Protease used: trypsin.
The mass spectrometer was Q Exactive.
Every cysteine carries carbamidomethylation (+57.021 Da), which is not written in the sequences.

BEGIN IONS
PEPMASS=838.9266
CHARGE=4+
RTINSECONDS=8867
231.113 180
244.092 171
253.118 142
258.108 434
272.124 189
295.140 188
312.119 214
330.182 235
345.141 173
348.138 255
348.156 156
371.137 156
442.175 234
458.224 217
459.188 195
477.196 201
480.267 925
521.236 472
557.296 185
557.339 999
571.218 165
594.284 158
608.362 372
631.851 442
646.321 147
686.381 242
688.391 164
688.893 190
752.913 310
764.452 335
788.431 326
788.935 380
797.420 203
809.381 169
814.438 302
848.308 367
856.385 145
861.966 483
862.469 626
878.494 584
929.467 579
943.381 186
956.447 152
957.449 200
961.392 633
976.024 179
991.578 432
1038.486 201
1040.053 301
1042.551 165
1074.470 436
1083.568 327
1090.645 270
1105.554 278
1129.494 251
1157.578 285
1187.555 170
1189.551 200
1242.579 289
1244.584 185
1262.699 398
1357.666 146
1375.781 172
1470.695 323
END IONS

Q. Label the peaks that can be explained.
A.
258.108 b3
272.124 int. GDV
345.141 int. AESG
348.156 int. FAE
371.137 b4-H2O
442.175 b5-H2O
480.267 y4
571.218 b6-H2O
608.362 y5
631.851 y12++
688.391 y13++
688.893 y13++ 13C
752.913 y14++
764.452 y7
788.431 y15++
788.935 y15++ 13C
848.308 b9
861.966 y16++
862.469 y16++ 13C
878.494 y8
943.381 b10-H2O
961.392 b10
976.024 y18++
991.578 y9
1040.053 y20++
1074.470 b11
1083.568 y21++
1090.645 y10
1187.555 b12
1262.699 y12
1375.781 y13

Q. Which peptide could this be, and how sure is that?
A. EGAMAESGDIILSGAEVFAELGDVINGVKPAHR
Certainty: 99%